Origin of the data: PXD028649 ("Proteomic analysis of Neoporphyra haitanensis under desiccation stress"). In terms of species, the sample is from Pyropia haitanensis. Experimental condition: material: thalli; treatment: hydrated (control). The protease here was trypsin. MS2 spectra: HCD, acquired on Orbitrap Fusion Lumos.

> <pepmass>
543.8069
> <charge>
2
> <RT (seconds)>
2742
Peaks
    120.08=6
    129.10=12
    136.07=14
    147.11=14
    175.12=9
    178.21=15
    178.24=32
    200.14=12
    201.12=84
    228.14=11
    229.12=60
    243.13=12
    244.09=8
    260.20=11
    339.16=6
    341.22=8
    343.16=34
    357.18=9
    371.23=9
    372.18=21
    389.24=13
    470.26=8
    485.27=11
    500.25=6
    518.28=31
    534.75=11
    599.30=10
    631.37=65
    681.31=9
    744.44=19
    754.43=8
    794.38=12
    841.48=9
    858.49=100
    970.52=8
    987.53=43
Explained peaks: {"y1 +K": 147.11, "y2 +L": 260.20, "y3 +E": 389.24, "y4 +E": 518.28, "y5 +L": 631.37, "y6 +I": 744.44, "y7 +N": 858.49, "y8 +E": 987.53, "b2 +VE": 229.12, "b3 +N": 343.16, "y1-H2O": 129.10, "y8-H2O++": 485.27, "a2": 201.12, "internal NI-CO": 200.14, "internal NI": 228.14, "internal LE": 243.13, "internal ENI": 357.18, "internal LEE": 372.18}
ID: VENILEELK
Estimated probability: 99%
Chemical formula: C48H83N11O17
Precursor mass error: +2.2 ppm
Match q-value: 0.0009
Neutral mass: 1085.599 Da